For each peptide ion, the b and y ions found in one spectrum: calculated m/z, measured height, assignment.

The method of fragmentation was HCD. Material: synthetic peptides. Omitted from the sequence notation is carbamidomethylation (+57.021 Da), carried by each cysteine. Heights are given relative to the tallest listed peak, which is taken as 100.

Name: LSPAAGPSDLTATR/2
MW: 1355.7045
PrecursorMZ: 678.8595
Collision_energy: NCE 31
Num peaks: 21
175.119 9 y1
201.123 10 b2
276.167 2 y2
347.204 3 y3
369.213 4 b4
430.727 6 y8(2+)
440.250 5 b5
448.251 5 y4
459.238 3 y9(2+)
494.757 4 y10(2+)
497.272 5 b6
561.336 6 y5
578.801 100 y12(2+)
622.318 10 y13(2+)
676.362 6 y6
763.394 2 y7
860.447 32 y8
917.469 46 y9
988.506 33 y10
1059.543 13 y11
1156.596 9 y12

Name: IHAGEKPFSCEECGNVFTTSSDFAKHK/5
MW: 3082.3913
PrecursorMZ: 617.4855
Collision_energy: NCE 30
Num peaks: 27
147.113 31 y1
251.150 78 b2
284.172 25 y2
322.187 22 b3
412.267 6 y3
460.235 21 y8(2+)
508.251 8 b5
510.759 48 y9(2+)
561.283 98 y10(2+)
564.269 8 b10(2+)
605.931 6 b16(3+)
628.790 34 b11(2+)
630.372 8 y5
634.817 100 y11(2+)
636.346 9 b6
684.351 34 y12(2+)
693.311 63 b12(2+)
745.399 18 y6
769.884 43 y14(2+)
773.327 26 b13(2+)
801.837 21 b14(2+)
832.431 15 y7
858.859 41 b15(2+)
908.393 18 b16(2+)
919.463 43 y8
1020.511 21 y9
1121.559 15 y10

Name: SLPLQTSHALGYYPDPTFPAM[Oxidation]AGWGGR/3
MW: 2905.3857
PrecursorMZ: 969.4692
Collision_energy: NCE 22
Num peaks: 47
175.119 1 y1
201.123 4 b2
232.140 1 y2
289.162 6 y3
298.176 1 b3
411.190 5 y8(2+)
459.716 26 y9(2+)
475.241 2 y4
532.263 4 y5
533.250 13 y10(2+)
539.319 1 b5
553.304 3 b11(2+)
603.300 5 y6
632.301 52 y12(2+)
634.835 12 b12(2+)
640.366 1 b6
689.814 1 y13(2+)
716.367 8 b13(2+)
738.340 100 y14(2+)
750.335 2 y7
764.893 1 b14(2+)
819.872 29 y15(2+)
821.372 5 y8
822.407 4 b15(2+)
864.457 1 b8
870.933 1 b16(2+)
901.404 2 y16(2+)
918.425 56 y9
921.457 4 b17(2+)
929.914 3 y17(2+)
935.495 3 b9
994.991 5 b18(2+)
1048.579 8 b10
1065.493 6 y10
1105.600 7 b11
1166.541 2 y11
1248.574 1 y23(2+)
1263.594 17 y12
1268.663 27 b12
1309.623 1 b24(2+)
1353.642 4 y25(2+)
1378.621 4 y13
1431.727 35 b13
1475.674 18 y14
1638.737 1 y15
1643.806 8 b15
1988.975 1 b18

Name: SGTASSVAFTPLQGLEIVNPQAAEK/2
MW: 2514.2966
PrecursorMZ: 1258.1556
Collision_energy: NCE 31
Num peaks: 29
147.113 3 y1
246.108 5 b3
276.155 3 y2
317.146 9 b4
347.193 11 y3
404.178 11 b5
418.230 15 y4
491.210 8 b6
590.278 9 b7
643.341 100 y6
661.315 15 b8
757.384 62 y7
803.944 8 y15(2+)
808.384 9 b9
854.467 2 y16(2+)
856.452 34 y8
909.431 12 b10
969.536 19 y9
1098.579 17 y10
1119.568 2 b12
1211.663 5 y11
1247.627 3 b13
1268.684 29 y12
1396.743 9 y13
1509.827 5 y14
1606.880 80 y15
1707.928 24 y16
1854.996 10 y17
1926.033 9 y18

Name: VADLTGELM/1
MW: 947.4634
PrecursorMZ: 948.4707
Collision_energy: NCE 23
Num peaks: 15
150.058 1 y1
171.113 1 b2
263.142 2 y2
286.140 5 b3
392.185 1 y3
399.224 8 b4
449.206 2 y4
500.271 28 b5
550.254 22 y5
557.293 11 b6
663.338 7 y6
686.336 97 b7
778.365 8 y7
799.420 100 b8
849.402 1 y8

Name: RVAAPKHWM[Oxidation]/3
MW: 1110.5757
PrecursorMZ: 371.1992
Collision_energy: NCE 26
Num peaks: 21
166.053 52 y1
199.629 1 b4(2+)
256.177 12 b2
312.203 2 b6(2+)
327.214 95 b3
352.133 39 y2
357.673 76 y5(2+)
380.732 86 b7(2+)
393.192 4 y6(2+)
398.251 100 b4
428.710 2 y7(2+)
473.772 65 b8(2+)
478.245 2 y8(2+)
489.191 20 y3
495.304 3 b5
617.286 20 y4
623.399 53 b6
714.339 43 y5
760.458 8 b7
785.376 2 y6
856.413 2 y7

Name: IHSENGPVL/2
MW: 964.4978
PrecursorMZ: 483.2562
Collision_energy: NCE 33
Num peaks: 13
132.102 26 y1
231.170 2 y2
251.150 11 b2
291.138 2 b5(2+)
319.648 4 b6(2+)
328.223 2 y3
338.182 3 b3
368.175 6 b7(2+)
467.225 3 b4
581.268 5 b5
638.289 100 b6
735.342 3 b7
834.410 17 b8

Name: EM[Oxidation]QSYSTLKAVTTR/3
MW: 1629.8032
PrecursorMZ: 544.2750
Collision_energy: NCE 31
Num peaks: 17
175.119 15 y1
277.085 10 b2
338.211 19 y6(2+)
377.214 31 y3
394.753 7 y7(2+)
445.277 16 y8(2+)
476.283 34 y4
488.793 53 y9(2+)
547.320 84 y5
570.325 61 y10(2+)
613.841 100 y11(2+)
675.415 44 y6
677.870 72 y12(2+)
751.388 4 y13(2+)
788.499 17 y7
889.547 9 y8
976.579 15 y9

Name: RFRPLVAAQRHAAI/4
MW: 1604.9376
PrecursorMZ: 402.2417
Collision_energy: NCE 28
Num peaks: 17
132.102 23 y1
203.139 9 y2
230.643 5 b3(2+)
304.177 1 b2
385.245 4 b6(2+)
399.244 13 b10(3+)
420.764 4 b7(2+)
444.930 94 b11(3+)
456.282 2 b8(2+)
460.278 2 b3
468.609 82 b12(3+)
468.772 2 y9(2+)
483.953 3 y13(3+)
492.288 100 b13(3+)
520.312 2 b9(2+)
573.841 2 y11(2+)
598.362 12 b10(2+)